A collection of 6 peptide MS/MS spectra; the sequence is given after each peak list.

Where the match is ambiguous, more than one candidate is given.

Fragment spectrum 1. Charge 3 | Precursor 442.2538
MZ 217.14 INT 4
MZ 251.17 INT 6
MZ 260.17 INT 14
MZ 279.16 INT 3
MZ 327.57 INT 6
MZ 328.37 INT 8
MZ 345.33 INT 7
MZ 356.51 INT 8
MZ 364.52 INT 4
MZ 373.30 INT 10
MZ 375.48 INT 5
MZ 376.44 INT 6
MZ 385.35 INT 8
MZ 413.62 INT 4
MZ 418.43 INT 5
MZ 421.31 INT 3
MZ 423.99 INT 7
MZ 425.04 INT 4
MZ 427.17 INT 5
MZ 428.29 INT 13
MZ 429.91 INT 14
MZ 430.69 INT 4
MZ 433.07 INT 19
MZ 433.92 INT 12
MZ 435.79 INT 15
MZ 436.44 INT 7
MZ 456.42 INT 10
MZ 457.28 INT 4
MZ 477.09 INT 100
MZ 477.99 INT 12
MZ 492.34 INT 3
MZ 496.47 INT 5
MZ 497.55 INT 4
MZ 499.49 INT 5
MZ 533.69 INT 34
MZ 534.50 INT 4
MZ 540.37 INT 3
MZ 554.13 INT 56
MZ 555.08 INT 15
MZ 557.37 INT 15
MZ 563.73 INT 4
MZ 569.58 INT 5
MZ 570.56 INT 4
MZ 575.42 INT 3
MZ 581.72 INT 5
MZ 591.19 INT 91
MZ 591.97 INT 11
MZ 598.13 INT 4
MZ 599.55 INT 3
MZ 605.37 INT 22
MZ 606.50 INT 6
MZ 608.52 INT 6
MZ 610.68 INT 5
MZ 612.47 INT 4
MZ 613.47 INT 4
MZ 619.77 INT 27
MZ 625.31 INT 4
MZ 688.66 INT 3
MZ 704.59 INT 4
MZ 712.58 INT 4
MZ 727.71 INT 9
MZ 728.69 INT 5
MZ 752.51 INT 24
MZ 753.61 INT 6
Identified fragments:
260.17: b(3)
373.30: b(4)
428.29: y(7)^2
477.09: y(8)^2
533.69: y(9)^2
591.19: y(10)^2
619.77: y(11)^2
727.71: y(6)
728.69: y(6) iso1
Potential peptides:
- SGDLPQPIKLEK	high, 95%

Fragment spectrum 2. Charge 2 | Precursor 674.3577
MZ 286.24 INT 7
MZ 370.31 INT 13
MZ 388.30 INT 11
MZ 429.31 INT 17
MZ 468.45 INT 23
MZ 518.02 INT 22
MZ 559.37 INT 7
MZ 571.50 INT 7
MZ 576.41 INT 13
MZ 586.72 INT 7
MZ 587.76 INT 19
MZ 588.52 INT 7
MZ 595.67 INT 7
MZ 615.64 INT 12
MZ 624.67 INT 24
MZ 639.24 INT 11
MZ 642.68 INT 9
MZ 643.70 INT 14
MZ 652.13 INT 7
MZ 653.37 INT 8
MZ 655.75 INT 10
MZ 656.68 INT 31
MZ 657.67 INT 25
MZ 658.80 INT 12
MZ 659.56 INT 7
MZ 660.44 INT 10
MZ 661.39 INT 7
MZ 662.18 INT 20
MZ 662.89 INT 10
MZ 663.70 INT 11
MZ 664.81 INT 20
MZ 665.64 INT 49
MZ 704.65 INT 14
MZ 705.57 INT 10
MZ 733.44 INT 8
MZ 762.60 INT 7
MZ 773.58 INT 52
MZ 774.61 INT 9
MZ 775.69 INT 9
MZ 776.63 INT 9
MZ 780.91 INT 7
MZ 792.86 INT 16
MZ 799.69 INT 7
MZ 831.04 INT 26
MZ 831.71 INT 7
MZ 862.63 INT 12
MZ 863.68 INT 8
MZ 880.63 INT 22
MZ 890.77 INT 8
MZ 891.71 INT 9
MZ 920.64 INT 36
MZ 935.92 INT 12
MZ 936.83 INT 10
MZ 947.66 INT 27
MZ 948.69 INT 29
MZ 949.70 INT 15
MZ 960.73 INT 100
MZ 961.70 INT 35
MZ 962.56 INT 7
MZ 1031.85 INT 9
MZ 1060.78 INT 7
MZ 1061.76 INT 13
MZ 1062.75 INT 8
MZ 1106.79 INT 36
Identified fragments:
370.31: b(5)-H2O
388.30: b(5)
468.45: y(4)
595.67: y(11)^2
615.64: y(5)
665.64: prec-H2O^2
733.44: b(8)
762.60: y(6)
862.63: b(9)-H2O
880.63: b(9)
960.73: y(8)
961.70: y(8) iso1
1031.85: y(9)
Potential peptides:
- GTSAAPTFFPPVR	very high, 99%

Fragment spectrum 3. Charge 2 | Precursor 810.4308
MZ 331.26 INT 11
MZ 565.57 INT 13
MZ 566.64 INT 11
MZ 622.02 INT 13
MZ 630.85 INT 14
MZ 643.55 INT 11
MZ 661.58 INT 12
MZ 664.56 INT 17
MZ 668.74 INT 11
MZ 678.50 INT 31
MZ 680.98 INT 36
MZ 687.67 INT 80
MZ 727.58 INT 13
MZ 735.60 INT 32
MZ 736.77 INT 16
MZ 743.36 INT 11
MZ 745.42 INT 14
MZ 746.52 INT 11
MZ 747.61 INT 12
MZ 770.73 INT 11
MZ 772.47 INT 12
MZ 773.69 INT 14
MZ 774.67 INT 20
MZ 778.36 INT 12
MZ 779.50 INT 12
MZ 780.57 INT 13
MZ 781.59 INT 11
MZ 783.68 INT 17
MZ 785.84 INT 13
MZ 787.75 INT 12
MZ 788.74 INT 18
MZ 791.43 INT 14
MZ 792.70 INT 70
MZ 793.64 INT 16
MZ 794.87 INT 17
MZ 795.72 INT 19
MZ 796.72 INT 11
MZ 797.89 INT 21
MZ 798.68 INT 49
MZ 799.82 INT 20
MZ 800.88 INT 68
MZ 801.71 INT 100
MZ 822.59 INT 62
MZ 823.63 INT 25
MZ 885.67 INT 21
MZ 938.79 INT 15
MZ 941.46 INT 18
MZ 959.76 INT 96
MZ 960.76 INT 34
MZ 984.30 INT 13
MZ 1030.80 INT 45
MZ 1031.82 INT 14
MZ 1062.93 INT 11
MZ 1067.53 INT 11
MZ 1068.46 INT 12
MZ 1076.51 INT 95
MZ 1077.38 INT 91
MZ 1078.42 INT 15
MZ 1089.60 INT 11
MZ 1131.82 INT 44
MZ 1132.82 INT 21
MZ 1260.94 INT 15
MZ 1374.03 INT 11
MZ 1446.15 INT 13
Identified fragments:
565.57: y(4)
643.55: b(6)-H2O
661.58: b(6)
664.56: y(5)
687.67: y(12)^2
735.60: y(6)
736.77: y(6) iso1
780.57: b(7)-H2O
798.68: b(7)
799.82: b(7) iso1
801.71: prec-H2O^2
822.59: y(7)
823.63: y(7) iso1
885.67: b(8)
959.76: y(8)
960.76: y(8) iso1
1030.80: y(9)
1031.82: y(9) iso1
1131.82: y(10)
1132.82: y(10) iso1
1260.94: y(11)
1374.03: y(12)
Potential peptides:
- FVLETAHSAVNYIR	very high, 99%

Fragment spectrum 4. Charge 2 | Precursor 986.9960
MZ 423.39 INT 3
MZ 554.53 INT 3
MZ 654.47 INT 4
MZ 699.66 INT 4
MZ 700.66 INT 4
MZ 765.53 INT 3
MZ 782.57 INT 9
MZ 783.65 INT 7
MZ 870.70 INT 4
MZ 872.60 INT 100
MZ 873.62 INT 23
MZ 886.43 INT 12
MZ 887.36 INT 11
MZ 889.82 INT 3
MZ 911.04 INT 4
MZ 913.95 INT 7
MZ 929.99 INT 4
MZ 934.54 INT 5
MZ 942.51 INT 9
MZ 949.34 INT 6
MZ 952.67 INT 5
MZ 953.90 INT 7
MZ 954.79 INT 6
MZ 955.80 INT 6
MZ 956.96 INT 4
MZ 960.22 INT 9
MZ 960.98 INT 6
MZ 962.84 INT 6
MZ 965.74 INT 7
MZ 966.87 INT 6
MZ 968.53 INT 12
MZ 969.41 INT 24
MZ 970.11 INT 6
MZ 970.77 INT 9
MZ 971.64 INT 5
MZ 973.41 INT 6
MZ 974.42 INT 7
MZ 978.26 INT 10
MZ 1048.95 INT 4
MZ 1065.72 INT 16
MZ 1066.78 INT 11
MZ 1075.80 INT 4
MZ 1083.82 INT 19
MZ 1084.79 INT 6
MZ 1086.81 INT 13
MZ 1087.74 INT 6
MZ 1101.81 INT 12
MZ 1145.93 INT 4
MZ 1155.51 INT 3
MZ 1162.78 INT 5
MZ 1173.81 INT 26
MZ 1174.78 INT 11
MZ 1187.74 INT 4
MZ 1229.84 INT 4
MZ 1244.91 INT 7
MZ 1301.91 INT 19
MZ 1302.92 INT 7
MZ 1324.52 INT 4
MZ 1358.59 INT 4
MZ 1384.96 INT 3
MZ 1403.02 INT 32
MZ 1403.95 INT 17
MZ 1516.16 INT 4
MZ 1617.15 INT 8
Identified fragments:
554.53: b(5)-NH3
654.47: b(6)-H2O
782.57: b(8)-H2O
870.70: b(9)-NH3
872.60: y(7)
873.62: y(7) iso1
970.77: b(10)-H2O
978.26: prec-H2O^2
1083.82: b(11)-H2O
1086.81: y(9)
1087.74: y(9) iso1
1101.81: b(11)
1173.81: y(10)
1174.78: y(10) iso1
1244.91: y(11)
1301.91: y(12)
1302.92: y(12) iso1
1384.96: y(13)-H2O
1403.02: y(13)
1403.95: y(13) iso1
1617.15: y(15)
Potential peptides:
- QDITITGASTLPQDEVER	high, 90%

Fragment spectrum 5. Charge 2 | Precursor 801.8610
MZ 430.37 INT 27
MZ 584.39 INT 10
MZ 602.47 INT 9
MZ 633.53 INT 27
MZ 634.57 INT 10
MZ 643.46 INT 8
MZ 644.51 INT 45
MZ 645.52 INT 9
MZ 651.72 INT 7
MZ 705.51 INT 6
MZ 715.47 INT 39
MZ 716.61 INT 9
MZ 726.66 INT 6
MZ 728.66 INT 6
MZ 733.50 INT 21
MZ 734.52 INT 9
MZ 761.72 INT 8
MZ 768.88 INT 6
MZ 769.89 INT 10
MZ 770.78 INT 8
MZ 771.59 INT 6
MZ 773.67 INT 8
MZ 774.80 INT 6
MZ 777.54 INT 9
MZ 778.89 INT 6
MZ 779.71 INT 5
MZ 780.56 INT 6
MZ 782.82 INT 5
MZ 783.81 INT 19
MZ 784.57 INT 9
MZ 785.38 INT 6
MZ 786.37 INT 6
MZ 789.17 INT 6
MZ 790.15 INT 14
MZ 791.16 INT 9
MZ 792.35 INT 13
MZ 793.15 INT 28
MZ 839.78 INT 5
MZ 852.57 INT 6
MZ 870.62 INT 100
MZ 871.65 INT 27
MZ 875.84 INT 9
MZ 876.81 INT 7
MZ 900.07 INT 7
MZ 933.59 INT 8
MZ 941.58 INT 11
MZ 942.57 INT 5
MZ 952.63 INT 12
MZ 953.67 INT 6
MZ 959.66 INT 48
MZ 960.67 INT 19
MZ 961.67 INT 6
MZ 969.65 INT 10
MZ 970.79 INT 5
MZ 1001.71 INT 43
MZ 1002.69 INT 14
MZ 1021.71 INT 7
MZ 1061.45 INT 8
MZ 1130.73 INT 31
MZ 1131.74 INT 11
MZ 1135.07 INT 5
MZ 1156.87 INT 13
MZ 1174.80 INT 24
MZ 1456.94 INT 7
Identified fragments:
584.39: b(6)-H2O
602.47: b(6)
644.51: y(6)
645.52: y(6) iso1
705.51: a(7)
715.47: b(7)-H2O
716.61: b(7)-H2O iso1
733.50: b(7)
734.52: b(7) iso1
773.67: y(7)
793.15: prec-H2O^2
852.57: y(8)-H2O
870.62: y(8)
871.65: y(8) iso1
941.58: b(9)-H2O
959.66: b(9)
960.67: b(9) iso1
1001.71: y(9)
1002.69: y(9) iso1
1130.73: y(10)
1131.74: y(10) iso1
Potential peptides:
- AGTGWEMPEPGDEVK	high, 90%

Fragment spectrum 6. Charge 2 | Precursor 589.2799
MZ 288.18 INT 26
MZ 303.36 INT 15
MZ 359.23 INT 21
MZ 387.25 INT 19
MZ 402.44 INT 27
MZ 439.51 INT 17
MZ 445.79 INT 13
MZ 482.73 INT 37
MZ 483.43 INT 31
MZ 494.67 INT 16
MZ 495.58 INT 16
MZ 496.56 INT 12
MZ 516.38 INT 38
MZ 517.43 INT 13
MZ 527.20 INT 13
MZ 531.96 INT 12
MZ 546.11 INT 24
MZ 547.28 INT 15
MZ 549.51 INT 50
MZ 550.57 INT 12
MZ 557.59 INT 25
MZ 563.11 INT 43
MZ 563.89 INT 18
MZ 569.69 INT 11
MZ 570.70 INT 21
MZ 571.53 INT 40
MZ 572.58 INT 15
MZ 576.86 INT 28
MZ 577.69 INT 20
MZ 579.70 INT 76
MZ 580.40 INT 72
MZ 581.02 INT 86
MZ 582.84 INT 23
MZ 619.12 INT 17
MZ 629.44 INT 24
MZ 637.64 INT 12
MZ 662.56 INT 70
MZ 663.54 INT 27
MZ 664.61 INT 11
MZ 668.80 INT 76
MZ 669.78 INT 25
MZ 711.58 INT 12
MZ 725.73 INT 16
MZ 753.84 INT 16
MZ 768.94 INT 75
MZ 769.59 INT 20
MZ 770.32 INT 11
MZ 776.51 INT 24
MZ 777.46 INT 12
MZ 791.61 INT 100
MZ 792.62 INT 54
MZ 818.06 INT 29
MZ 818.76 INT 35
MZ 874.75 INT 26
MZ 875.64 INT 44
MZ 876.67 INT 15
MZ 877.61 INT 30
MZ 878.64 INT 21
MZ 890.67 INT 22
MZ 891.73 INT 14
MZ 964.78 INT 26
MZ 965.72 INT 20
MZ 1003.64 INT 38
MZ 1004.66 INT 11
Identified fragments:
288.18: b(3)
303.36: y(2)
359.23: a(4)
387.25: b(4)
402.44: y(3)
516.38: b(5)
517.43: b(5) iso1
531.96: y(9)^2
549.51: y(4)
550.57: y(4) iso1
580.40: prec-H2O^2
629.44: b(6)
662.56: y(5)
663.54: y(5) iso1
776.51: b(7)
777.46: b(7) iso1
791.61: y(6)
792.62: y(6) iso1
875.64: b(8)
876.67: b(8) iso1
890.67: y(7)
891.73: y(7) iso1
1003.64: b(9)
1004.66: b(9) iso1
Potential peptides:
- DGDVELM[Oxidation]VQR	very high, 99%

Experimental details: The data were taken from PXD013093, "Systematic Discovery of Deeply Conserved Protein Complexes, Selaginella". Source organism: Selaginella moellendorffii. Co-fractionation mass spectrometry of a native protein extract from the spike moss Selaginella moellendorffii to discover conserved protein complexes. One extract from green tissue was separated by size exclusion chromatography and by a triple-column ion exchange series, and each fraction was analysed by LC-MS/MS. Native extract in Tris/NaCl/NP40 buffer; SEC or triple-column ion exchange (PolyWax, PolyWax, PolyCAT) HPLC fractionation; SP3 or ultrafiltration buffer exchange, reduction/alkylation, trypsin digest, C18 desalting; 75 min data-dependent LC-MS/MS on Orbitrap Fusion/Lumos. Sample details: run type: fraction series; material: green tissue; extract: native protein extract, size exclusion chromatography; fraction: SEC fraction 20. Digestion protease: trypsin. MS instrument: Orbitrap Fusion Lumos. The fragment scans are low resolution (about ±0.5 m/z).